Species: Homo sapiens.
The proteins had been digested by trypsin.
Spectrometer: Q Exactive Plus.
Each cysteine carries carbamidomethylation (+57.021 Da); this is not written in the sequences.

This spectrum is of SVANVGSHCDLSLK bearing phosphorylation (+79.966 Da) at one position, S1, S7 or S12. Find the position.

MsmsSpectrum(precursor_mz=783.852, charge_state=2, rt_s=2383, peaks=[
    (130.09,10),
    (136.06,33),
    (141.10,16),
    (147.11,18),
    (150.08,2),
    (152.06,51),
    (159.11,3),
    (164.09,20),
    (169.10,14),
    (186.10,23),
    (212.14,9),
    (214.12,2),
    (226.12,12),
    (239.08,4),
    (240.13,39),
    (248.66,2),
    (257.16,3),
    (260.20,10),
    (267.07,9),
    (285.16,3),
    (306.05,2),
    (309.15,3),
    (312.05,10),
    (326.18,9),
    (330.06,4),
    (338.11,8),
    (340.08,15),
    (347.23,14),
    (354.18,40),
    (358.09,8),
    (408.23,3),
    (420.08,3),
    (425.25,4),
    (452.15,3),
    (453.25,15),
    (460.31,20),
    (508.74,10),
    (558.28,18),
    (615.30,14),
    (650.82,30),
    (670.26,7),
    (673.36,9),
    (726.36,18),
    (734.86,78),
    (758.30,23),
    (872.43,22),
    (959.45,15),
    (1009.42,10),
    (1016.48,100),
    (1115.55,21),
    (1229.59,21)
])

The site is S1, and the peptide is written S[Phospho]VANVGSHCDLSLK. ion(s): y12++ at 650.82, y9 at 1016.48 and y11 at 1229.59 | fits: S1 | does not fit: S7. Placement on S1 fits y12++ at 650.82, y7 at 872.43 and y9 at 1016.48; placement on S12 does not.

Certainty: 0.99
Peak annotations:
* 130.09 = y1-NH3
* 147.11 = y1
* 169.10 = b2-H3PO4
* 214.12 = int NV
* 239.08 = a2
* 240.13 = b3-H3PO4
* 260.20 = y2
* 267.07 = b2
* 285.16 = int VAN
* 338.11 = b3
* 347.23 = y3
* 354.18 = b4-H3PO4
* 452.15 = b4
* 453.25 = b5-H3PO4
* 460.31 = y4
* 508.74 = y9++
* 558.28 = y10++
* 615.30 = y11++
* 650.82 = y12++
* 734.86 = precursor-H3PO4++
* 872.43 = y7
* 959.45 = y8
* 1009.42 = b10-H3PO4
* 1016.48 = y9
* 1115.55 = y10
* 1229.59 = y11